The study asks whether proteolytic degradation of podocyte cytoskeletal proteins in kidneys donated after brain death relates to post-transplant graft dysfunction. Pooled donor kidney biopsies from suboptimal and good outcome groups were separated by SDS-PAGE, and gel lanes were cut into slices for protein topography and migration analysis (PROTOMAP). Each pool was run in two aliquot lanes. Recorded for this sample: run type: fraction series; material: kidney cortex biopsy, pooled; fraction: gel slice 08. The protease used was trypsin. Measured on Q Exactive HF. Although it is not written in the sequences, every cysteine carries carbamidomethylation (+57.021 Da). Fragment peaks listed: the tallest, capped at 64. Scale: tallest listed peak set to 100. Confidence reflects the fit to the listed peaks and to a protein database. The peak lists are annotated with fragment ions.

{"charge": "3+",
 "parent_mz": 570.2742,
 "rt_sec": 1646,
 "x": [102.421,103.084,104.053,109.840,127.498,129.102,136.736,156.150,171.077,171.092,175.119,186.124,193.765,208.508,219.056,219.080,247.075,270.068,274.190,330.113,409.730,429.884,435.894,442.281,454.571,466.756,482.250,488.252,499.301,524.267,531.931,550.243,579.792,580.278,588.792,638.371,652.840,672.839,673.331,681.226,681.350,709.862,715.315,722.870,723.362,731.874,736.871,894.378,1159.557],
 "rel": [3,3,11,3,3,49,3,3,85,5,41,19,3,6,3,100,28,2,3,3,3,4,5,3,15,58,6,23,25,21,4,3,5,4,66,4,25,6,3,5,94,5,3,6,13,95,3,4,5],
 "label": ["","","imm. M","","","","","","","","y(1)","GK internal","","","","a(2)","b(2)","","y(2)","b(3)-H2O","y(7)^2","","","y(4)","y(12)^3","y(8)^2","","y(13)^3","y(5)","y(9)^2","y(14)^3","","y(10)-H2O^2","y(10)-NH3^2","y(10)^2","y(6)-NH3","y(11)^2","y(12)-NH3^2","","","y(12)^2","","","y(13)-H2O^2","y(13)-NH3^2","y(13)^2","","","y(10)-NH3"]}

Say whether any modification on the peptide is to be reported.
No reportable modification.

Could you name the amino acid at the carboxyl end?
Arginine (R)

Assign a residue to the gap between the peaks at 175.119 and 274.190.
Observed 99.071, residue mass 99.068, matched to valine (V).

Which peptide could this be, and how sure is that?
DMTGKEDNYRGPAVR (99%)